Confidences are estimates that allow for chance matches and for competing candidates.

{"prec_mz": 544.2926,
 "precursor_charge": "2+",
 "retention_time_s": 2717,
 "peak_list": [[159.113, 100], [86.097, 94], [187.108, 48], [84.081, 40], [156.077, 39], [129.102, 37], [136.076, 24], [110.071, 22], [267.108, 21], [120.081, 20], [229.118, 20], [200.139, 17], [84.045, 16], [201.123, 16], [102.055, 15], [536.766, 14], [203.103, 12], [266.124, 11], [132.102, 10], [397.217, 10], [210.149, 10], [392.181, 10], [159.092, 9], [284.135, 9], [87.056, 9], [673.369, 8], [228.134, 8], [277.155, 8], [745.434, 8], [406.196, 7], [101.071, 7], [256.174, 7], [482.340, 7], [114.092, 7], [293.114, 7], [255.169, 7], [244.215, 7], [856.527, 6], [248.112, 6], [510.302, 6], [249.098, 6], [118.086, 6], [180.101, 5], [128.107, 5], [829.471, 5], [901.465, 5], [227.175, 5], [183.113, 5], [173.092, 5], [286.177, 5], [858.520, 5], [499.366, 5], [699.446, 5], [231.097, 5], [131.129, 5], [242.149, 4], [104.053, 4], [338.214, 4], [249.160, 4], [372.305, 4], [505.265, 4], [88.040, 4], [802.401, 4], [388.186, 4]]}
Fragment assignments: 156.077 y1 | 284.135 y2 | 397.217 y3 | 510.302 y4 | 673.369 y5 | 802.401 y6 | 901.465 y7 | 187.108 b2 | 286.177 b3 | 266.124 y2-18 | 267.108 y2-17 | 159.113 a2 | 201.123 internal-VE-28 | 227.175 internal-LL | 229.118 internal-VE | 242.149 internal-LQ | 249.160 internal-YL-28 | 277.155 internal-YL | 293.114 internal-EY | 388.186 internal-EYL-18 | 392.181 internal-VEY | 406.196 internal-EYL | 505.265 internal-VEYL | 84.045 immonium E-18 | 86.097 immonium L/I | 101.071 immonium Q | 102.055 immonium E | 110.071 immonium H | 136.076 immonium Y
Matches: {"SVVEYLLQH": "99%"}
Modified residues: none | Formula: C50H78N12O15 | Intensity explained: 63% | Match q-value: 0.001 | Neutral mass: 1086.571 Da | Residues the ladder does not order: S1-V2

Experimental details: Organism: Homo sapiens. No protease step here; the peptides were measured undigested. Run on Q Exactive HF.